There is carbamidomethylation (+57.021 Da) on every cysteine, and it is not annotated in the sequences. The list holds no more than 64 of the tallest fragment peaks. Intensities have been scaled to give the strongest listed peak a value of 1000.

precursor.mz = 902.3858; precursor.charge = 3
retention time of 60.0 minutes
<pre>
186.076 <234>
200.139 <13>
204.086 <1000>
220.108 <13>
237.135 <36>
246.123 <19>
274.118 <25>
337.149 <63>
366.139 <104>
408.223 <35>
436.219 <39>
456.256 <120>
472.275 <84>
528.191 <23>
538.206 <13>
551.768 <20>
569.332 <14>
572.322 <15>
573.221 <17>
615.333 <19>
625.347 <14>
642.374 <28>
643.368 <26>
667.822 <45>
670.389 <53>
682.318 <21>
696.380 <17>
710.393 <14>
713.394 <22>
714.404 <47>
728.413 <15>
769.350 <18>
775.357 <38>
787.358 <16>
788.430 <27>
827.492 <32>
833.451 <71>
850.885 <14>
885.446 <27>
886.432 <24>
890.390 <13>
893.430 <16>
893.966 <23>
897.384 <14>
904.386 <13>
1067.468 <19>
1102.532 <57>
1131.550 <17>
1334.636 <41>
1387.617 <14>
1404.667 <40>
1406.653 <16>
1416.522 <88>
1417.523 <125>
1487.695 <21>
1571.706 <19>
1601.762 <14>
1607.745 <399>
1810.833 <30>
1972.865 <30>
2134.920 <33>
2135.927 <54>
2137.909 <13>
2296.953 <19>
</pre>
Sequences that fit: none found
Precursor neutral mass: 2704.136 Da

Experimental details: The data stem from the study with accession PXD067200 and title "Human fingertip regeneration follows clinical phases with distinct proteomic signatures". This sample is of Homo sapiens origin. Enzyme: trypsin. The instrument in this experiment was Q Exactive HF.